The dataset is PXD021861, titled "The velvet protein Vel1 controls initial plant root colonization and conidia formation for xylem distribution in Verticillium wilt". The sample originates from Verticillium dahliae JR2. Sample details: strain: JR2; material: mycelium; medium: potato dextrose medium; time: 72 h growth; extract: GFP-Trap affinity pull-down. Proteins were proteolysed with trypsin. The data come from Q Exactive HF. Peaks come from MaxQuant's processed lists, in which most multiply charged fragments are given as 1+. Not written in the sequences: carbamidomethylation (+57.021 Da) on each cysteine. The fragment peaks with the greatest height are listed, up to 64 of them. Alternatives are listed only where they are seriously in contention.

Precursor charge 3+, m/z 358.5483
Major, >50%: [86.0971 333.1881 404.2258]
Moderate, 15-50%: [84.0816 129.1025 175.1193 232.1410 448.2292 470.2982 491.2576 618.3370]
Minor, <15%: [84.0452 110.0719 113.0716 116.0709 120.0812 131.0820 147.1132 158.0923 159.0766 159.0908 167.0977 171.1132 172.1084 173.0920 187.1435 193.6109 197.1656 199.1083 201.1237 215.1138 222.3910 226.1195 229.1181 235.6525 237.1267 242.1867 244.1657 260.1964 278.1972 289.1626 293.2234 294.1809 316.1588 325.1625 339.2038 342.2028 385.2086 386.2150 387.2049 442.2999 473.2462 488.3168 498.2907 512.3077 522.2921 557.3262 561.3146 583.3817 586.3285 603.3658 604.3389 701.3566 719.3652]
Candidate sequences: {"LKIDLSATGR": "98%"}
Chemical formula: C46H84N14O15
Calculated mass: 1072.6241 Da
Error: -0.9 ppm
Backbone bonds with an ion: 8 of 9
Observed mass: 1072.623 Da
Peak annotations: K-NH3 immonium (84.0816) | L/I immonium (86.0971) | int(SA-CO) (131.0820) | y1-NH3 (158.0923) | int(SA) (159.0766) | y3++ (167.0977) | int(AT) (173.0920) | y1 (175.1193) | y4-H2O++ (193.6109) | int(LS) (201.1237) | y2-NH3 (215.1138) | int(ID) (229.1181) | y2 (232.1410) | b4++ (235.6525) | y5-H2O++ (237.1267) | b2 (242.1867) | y3-NH3 (316.1588) | y3 (333.1881) | int(IDL) (342.2028) | y4-H2O (386.2150) | y4 (404.2258) | a4 (442.2999) | b4 (470.2982) | y5-H2O (473.2462) | y5 (491.2576) | b5 (583.3817) | y6-H2O (586.3285) | y6 (604.3389) | y7-H2O (701.3566) | y7 (719.3652)